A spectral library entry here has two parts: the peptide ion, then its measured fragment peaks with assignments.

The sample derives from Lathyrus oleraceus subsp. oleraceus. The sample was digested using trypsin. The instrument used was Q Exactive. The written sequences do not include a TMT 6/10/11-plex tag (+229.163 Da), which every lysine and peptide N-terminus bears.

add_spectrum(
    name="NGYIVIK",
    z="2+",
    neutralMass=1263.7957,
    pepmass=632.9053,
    masses=[110.072, 120.081, 136.076, 173.149, 186.153, 188.160, 217.133, 230.170, 245.129, 247.197, 248.181, 253.248, 255.252, 257.259, 259.267, 302.694, 316.218, 334.175, 335.135, 343.254, 344.213, 351.311, 373.237, 376.275, 401.234, 434.260, 441.312, 489.360, 490.323, 507.762, 519.278, 523.344, 536.303, 547.271, 564.298, 588.428, 591.366, 604.367, 624.394, 636.428, 649.386, 658.336, 660.353, 675.363, 677.382, 678.396, 701.511, 705.413, 733.407, 748.457, 776.450, 784.497, 804.445, 817.484, 864.583, 872.479, 889.533, 917.529, 921.598, 1035.641, 1106.676, 1107.679, 1110.684, 1264.802],
    heights=[11, 2, 9, 5, 5, 4, 2, 53, 3, 2, 3, 100, 90, 76, 57, 2, 6, 3, 3, 2, 15, 4, 4, 31, 14, 2, 2, 21, 3, 2, 3, 6, 20, 2, 42, 16, 3, 4, 3, 2, 10, 5, 3, 19, 32, 2, 9, 3, 12, 2, 28, 2, 9, 5, 2, 3, 9, 3, 4, 3, 3, 10, 9, 41],
    ion=["", "", "immonium Y", "", "", "", "", "intact tag", "", "", "", "", "", "", "", "", "a1", "int. GYI", "", "", "b1", "", "a2", "y1", "b2", "", "", "y2", "", "", "", "", "a3", "b3-NH3", "b3", "y3", "", "", "precursor-NH3^2+", "", "a4", "", "b4-NH3", "", "b4", "", "y4", "", "", "a5", "b5", "", "", "", "y5", "", "b6", "", "y6", "", "", "", "", "precursor"]
)
Certainty: high

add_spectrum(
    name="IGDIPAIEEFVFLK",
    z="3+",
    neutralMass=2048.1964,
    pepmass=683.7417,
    masses=[120.081, 141.102, 159.092, 169.098, 173.150, 175.108, 185.129, 186.153, 188.160, 215.139, 219.149, 221.160, 230.170, 231.098, 231.113, 233.129, 233.165, 241.082, 243.134, 247.144, 248.181, 249.123, 253.247, 254.186, 255.253, 257.261, 259.092, 259.269, 270.316, 277.118, 282.181, 315.259, 343.254, 359.250, 372.177, 376.275, 383.227, 400.275, 411.224, 473.499, 489.360, 515.303, 519.807, 540.268, 600.391, 628.387, 635.424, 636.428, 637.362, 637.379, 670.434, 725.439, 735.497, 768.482, 796.477, 881.567, 882.568, 909.560, 1038.601, 1167.645, 1303.313, 1575.846, 1674.992, 1958.347],
    heights=[33, 1, 2, 7, 2, 1, 1, 2, 1, 2, 7, 1, 25, 2, 2, 1, 1, 6, 8, 1, 2, 3, 33, 1, 29, 18, 8, 12, 1, 2, 2, 3, 3, 1, 4, 43, 1, 2, 5, 1, 37, 73, 1, 2, 4, 67, 2, 46, 2, 2, 2, 21, 12, 9, 100, 3, 3, 16, 10, 11, 2, 2, 3, 4],
    ion=["immonium F", "int. PA-CO", "", "int. PA", "", "", "int. AI", "", "", "int. IE-CO", "int. FV-CO", "", "intact tag", "int. EE-CO", "", "", "", "int. EE-H2O", "int. IE", "int. FV", "", "int. EF-CO", "", "", "", "", "int. EE", "", "", "int. EF", "int. IPA", "a1", "b1", "y1-NH3", "int. IEE", "y1", "", "b2", "int. PAIE", "", "y2", "b3", "", "int. PAIEE", "a4", "b4", "", "y3", "", "", "", "b5", "y4", "a6", "b6", "a7", "y5", "b7", "b8", "b9", "", "", "", ""]
)
Certainty: high

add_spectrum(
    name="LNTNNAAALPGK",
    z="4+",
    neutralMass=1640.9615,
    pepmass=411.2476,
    masses=[136.076, 143.081, 153.066, 155.082, 158.092, 171.076, 173.150, 175.119, 186.087, 214.119, 230.170, 240.098, 251.248, 253.252, 255.252, 257.124, 257.258, 259.265, 301.244, 313.114, 315.259, 329.238, 343.254, 360.280, 371.208, 371.241, 376.231, 376.275, 384.714, 406.726, 429.301, 430.286, 433.297, 433.733, 442.323, 447.313, 447.731, 457.297, 501.324, 512.339, 530.350, 540.335, 557.348, 558.344, 575.371, 584.360, 602.372, 654.379, 662.406, 671.393, 672.389, 723.398, 751.394, 768.417, 769.402, 777.409, 786.430, 812.445, 840.442, 857.466, 866.460, 883.483, 911.479, 928.506],
    heights=[7, 6, 2, 2, 2, 2, 3, 3, 6, 4, 43, 3, 60, 33, 27, 7, 19, 12, 3, 3, 12, 8, 32, 5, 3, 4, 2, 29, 3, 3, 2, 3, 90, 2, 9, 9, 2, 35, 4, 4, 100, 9, 2, 13, 4, 4, 4, 8, 2, 6, 20, 3, 8, 2, 41, 6, 35, 5, 17, 17, 2, 3, 5, 3],
    ion=["", "int. AA", "", "int. PG", "int. NA-CO", "", "", "", "int. NA", "int. AAA", "intact tag", "", "", "", "", "int. NAA", "", "", "", "", "a1", "", "b1", "", "", "", "", "y1", "", "", "a2", "", "y2", "", "", "", "", "b2", "", "y3-H2O", "y3", "b3-H2O", "", "b3", "", "", "", "b4-H2O", "", "", "b4", "", "", "b5-H2O", "b5-NH3", "", "b5", "", "b6-NH3", "b6", "", "", "b7-NH3", "b7"]
)
Certainty: high